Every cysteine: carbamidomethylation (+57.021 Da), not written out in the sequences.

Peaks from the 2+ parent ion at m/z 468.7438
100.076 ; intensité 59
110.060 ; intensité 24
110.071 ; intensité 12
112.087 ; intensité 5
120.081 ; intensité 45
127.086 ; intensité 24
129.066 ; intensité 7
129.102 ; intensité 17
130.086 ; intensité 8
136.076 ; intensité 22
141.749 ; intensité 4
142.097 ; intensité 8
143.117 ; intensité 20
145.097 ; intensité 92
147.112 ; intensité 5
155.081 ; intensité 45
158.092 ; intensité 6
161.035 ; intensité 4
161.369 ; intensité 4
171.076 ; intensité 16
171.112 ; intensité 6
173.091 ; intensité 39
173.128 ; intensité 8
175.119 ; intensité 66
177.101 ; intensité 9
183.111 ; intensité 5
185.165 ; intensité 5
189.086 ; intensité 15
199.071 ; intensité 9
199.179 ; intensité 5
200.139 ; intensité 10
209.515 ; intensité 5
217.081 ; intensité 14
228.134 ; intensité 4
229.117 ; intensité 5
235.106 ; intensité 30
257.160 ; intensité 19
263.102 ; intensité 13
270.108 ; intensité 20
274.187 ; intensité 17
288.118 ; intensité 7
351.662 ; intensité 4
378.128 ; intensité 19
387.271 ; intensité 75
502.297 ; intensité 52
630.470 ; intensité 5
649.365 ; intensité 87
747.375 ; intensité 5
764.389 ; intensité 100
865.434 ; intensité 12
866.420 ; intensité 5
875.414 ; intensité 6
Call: ATDFDIVR
Confidence: high
Calculated mass: 935.4712 Da; Share of listed intensity explained: 72%; Backbone bonds with an ion: 7 of 7; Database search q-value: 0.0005; Observed mass: 935.473 Da; Stretches of unproven order: none
Labelled peaks: 764.389 y6 | 145.097 a2 | 649.365 y5 | 387.271 y3 | 175.119 y1 | 502.297 y4 | 120.081 Imm-F | 155.081 b2-H2O | 173.091 b2 | 235.106 int DF-CO | 270.108 b3-H2O | 257.160 y2-NH3 | 378.128 int DFD | 274.187 y2 | 189.086 int TD-CO | 217.081 int TD | 263.102 int DF | 865.434 y7 | 199.071 int TD-H2O | 288.118 b3 | 158.092 y1-NH3 | 229.117 int DI | 112.087 Imm-R-NH3

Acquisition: The protein sample was treated with trypsin for digestion. The mass spectrometer used was Q Exactive, with HCD as the fragmentation method.